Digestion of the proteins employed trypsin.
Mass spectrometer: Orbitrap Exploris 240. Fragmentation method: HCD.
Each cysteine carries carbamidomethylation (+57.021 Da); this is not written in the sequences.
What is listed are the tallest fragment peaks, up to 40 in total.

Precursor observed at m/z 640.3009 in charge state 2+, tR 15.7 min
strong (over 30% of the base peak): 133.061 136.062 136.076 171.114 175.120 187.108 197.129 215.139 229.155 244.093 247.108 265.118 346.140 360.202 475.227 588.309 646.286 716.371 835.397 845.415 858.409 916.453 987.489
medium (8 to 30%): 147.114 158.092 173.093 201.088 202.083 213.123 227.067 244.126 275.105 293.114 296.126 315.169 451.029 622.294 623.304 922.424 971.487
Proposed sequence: EYAAEQIDGQR
Conf.: confident
Modifications: none | Formula: C53H82N16O21 | Theoretical neutral mass: 1278.5840 Da | Share of listed intensity explained: 48% | Bond coverage: 8 of 10 | Stretches of unproven order: E1-Y2, G9-Q10
Peaks accounted for: 265.118 is a2; 360.202 is y3; 987.489 is y9; 845.415 is y7; 136.076 is Imm-Y; 175.120 is y1; 346.140 is b3-H2O; 588.309 is y5; 916.453 is y8; 716.371 is y6; 475.227 is y4; 201.088 is internal-AE; 158.092 is y1-NH3; 293.114 is b2; 173.093 is internal-AE-CO; 275.105 is b2-H2O